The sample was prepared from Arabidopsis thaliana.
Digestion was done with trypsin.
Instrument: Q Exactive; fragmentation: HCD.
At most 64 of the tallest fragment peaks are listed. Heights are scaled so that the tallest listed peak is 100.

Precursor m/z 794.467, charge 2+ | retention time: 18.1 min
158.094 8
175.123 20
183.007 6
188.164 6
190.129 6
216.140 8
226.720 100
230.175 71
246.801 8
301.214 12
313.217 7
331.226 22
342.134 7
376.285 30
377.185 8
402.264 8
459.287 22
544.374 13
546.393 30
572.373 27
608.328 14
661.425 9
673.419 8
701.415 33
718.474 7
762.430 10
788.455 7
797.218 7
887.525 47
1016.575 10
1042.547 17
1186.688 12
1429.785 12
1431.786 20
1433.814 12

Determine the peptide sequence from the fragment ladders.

The neutral mass calculated from the precursor m/z 794.467 and charge 2+ is 1586.919 Da.

y series from the C-terminal end, starting value H2O + H+ (19.018):
y1 376.285: +357.267 = K(+229.16)
y3 546.393: +170.108 = a gap that fits A + V, or G + L/I (order open)
y4 661.425: +115.032 = D
y6 887.525: +226.100 = a gap that fits E + P (order open)
y7 1016.575: +129.050 = E
y9 1186.688: +170.113 = a gap that fits A + V, or G + L/I (order open)
Subtract the last y ion from the whole peptide (MH+): 401.24 = a gap that fits A + T, after taking off the terminal +229.16 (order open)

b ladder, starting at 1.007 for a proton, read from the N-terminus:
b1 331.226: +330.219 = T with the terminal +229.16
b2 402.264: +71.038 = A
b3 459.287: +57.023 = G
b4 572.373: +113.086 = L/I
b5 701.415: +129.042 = E
b? 1042.547: +341.132 = an unresolved gap
Interval from the last b ion to the full peptide (MH+ less H2O): 527.37 = an unresolved gap

Partial sequence: (tmt)-TAGLE(226.100 Da)D(170.108 Da)K(tmt). I and L are not distinguished.

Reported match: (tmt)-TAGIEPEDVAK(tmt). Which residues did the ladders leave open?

PE weighs 226.095, for the gap of 226.100.
VA weighs 170.106, for the gap of 170.108.
Whole peptide: calculated 1586.892 Da, measured 1586.919.

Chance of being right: 99%
Peak labels:
  230.175 tag ion
  887.525 y6
  701.415 b5
  376.285 y1
  546.393 y3
  572.373 b4
  331.226 b1
  459.287 b3
  1042.547 b8
  544.374 a4
  1186.688 y9
  1016.575 y7
  661.425 y4
  402.264 b2
  673.419 a5
  342.134 PED internal